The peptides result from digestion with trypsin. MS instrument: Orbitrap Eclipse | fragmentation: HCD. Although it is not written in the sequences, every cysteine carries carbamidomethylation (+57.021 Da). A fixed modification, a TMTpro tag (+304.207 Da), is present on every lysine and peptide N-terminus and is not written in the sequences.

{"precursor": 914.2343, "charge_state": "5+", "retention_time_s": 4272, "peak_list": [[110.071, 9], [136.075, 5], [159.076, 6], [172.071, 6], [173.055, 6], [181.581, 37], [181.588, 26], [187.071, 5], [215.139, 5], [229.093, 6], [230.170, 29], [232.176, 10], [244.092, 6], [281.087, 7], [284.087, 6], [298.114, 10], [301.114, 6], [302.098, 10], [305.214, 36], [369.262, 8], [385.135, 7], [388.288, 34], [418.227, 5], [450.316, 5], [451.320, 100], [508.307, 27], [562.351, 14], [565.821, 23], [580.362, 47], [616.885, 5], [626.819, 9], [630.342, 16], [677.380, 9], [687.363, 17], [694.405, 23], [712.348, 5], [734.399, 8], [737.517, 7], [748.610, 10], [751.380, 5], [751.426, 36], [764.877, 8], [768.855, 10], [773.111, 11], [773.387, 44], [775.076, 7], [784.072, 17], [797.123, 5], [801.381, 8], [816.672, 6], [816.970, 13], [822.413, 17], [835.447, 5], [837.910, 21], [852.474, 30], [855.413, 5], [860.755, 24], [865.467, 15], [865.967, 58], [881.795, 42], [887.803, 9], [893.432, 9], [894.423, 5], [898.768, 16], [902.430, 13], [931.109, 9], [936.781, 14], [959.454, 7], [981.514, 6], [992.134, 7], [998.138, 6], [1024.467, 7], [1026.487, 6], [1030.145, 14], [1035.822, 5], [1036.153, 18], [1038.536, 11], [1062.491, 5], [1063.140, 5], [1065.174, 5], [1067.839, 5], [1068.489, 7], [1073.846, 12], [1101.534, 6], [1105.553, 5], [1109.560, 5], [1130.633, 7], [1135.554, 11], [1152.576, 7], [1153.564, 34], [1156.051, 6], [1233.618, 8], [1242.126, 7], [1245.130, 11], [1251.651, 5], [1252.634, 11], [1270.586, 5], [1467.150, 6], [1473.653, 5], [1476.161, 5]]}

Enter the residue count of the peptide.
29 amino acid residues.

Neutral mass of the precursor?
4566.135 Da, i.e. (m/z − 1.00728) × 5.

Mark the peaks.
immonium Y = 136.075; internal TG = 159.076; internal NG = 172.071; internal GD = 173.055; internal GE = 187.071; internal NN = 229.093; internal EN = 244.092; internal GDE-18 = 284.087; internal ENG = 301.114; internal GDE = 302.098; cleaved tag = 305.214; b1^2 = 369.262; y5-17^2 = 418.227; y1 = 451.320; b3^2 = 508.307; y2-18 = 562.351; b4^2 = 565.821; y2 = 580.362; b5^2 = 630.342; y3-17 = 677.380; b6^2 = 687.363; y3 = 694.405; y4-17 = 734.399; b1 = 737.517; y4 = 751.426; b8-17^2 = 764.877; b8^2 = 773.387; b12^3 = 784.072; b13^3 = 822.413; y5-17 = 835.447; b9^2 = 837.910; y5 = 852.474; b14^3 = 860.755; b10-18^2 = 893.432; b15^3 = 898.768; b10^2 = 902.430; b16^3 = 936.781; b11^2 = 959.454; y6 = 981.514; y7 = 1038.536; b4 = 1130.633; y8-17 = 1135.554; y8 = 1152.576; y9 = 1251.651

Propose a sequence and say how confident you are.
KYDDENGDEENKDDNNS(+79.97)NNIVNGETGNEK
Reliability: 99%